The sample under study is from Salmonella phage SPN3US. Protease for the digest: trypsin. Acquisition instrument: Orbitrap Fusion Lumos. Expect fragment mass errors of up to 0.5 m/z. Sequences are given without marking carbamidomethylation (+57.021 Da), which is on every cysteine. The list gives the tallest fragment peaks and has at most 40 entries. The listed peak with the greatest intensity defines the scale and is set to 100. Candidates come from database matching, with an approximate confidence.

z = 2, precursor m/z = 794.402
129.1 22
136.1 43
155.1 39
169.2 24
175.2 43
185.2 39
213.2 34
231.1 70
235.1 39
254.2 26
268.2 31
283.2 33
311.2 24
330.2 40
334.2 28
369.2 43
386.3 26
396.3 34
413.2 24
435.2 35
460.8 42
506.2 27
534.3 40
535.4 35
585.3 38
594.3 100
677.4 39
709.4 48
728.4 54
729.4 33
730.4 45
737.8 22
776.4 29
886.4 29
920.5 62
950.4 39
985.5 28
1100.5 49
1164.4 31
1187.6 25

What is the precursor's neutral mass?
Result 1586.789 Da; calc: (m/z − 1.00728) × 2.

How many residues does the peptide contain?
The peptide has 14 residues.

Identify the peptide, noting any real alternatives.
LGPGVDVNYM[+15.9949]LHTR, 99%

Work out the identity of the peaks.
136.1 → imm. Y
175.2 → y1
268.2 → b3
413.2 → y3
709.4 → y12++
737.8 → y13++
950.4 → y7
1164.4 → y9

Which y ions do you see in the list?
y1, y3, y7, y9, y12 and y13.

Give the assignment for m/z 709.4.
m/z 709.4: y12++, the last 12 residues (PGVDVNYMLHTR), charge 2+.